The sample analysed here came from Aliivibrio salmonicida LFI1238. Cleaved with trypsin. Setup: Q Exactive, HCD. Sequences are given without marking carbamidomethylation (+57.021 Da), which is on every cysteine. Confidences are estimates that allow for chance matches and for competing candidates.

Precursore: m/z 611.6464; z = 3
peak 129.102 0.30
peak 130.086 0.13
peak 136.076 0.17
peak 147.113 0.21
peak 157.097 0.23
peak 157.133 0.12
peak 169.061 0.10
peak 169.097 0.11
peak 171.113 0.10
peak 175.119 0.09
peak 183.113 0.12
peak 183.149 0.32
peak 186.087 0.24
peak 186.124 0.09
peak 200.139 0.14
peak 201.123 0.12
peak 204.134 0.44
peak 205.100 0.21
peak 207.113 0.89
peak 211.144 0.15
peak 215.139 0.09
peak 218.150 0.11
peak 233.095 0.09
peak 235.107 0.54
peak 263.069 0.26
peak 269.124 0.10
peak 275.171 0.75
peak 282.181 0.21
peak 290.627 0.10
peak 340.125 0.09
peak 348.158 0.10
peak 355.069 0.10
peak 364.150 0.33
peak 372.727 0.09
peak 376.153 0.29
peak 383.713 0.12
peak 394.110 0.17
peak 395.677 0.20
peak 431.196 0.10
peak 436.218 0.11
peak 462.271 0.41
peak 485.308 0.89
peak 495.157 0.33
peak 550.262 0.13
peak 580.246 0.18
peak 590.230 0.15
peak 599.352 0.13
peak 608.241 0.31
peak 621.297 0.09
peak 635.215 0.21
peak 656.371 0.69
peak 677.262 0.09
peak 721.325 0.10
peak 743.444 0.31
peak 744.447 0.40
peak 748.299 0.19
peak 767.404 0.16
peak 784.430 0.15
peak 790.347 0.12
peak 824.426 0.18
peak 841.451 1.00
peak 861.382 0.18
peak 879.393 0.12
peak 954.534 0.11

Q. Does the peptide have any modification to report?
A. Yes, this peptide carries oxidation on M3.

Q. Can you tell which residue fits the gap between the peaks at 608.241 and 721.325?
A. The observed gap, 113.084, agrees with the residue mass of leucine or isoleucine (L/I), 113.084.

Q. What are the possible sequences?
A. TMM(ox)DILSALGQGNPIAGK (confidence 95%)

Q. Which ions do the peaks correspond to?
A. y1 (147.11), y2 (204.13), y3 (275.17), y5 (485.31), y6 (599.35), y7 (656.37), y8 (784.43), y9 (841.45), y10 (954.53), b2 (233.10), b4 (495.16), b5 (608.24), b6 (721.33), b8 (879.39), y1-H2O (129.10), y1-NH3 (130.09), y2-H2O (186.12), y8-NH3 (767.40), y9-NH3 (824.43), b5-H2O (590.23), b7-H2O (790.35), b8-H2O (861.38), a2 (205.10), a5 (580.25), LG internal (171.11), LS-H2O internal (183.11), PI-CO internal (183.15), GQ internal (186.09), LS internal (201.12), PI internal (211.14), M(ox)D internal (263.07), GNP internal (269.12), PIA internal (282.18), M(ox)DI internal (376.15), MM(ox)D internal (394.11)

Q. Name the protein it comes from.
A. Thioredoxin (VSAL_I0804, B6EHI9), residues 257 to 274.

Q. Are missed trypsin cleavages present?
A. No.